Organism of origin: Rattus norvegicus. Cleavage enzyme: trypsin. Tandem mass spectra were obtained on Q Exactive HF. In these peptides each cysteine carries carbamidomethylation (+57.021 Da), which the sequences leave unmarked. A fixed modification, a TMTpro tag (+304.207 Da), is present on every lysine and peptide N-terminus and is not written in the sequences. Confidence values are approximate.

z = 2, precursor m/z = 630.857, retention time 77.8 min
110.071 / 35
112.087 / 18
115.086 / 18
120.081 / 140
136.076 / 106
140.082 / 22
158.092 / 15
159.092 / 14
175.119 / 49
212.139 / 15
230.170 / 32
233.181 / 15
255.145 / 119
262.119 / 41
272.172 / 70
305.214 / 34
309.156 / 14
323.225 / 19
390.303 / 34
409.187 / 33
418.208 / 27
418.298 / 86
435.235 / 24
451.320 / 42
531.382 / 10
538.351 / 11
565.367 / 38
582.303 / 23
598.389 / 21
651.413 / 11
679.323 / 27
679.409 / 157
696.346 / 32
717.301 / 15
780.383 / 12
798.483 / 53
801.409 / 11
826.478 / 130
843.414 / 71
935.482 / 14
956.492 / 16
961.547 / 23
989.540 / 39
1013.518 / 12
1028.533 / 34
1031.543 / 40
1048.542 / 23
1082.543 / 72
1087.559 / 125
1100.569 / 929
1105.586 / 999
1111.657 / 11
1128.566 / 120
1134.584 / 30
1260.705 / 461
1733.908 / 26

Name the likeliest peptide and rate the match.
IFNFYPR
Match probability: 99%

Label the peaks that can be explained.
y1 (175.119), y2 (272.172), y3 (435.235), y4 (582.303), y5 (696.346), y6 (843.414), b1 (418.298), b2 (565.367), b3 (679.409), b4 (826.478), b5 (989.540), y1-NH3 (158.092), y2-NH3 (255.145), y3-NH3 (418.208), y5-NH3 (679.323), a1 (390.303), a3 (651.413), a4 (798.483), a5 (961.547), precursor (1260.705), FNF internal (409.187), immonium R-NH3 (112.087), immonium F (120.081), immonium Y (136.076), whole tag (305.214)

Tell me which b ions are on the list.
b1, b2, b3, b4 and b5.

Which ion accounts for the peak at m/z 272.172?
m/z 272.172 is assigned as y2, that is, the last 2 residues (PR), charge 1+.

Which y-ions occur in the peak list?
y1, y2, y3, y4, y5 and y6.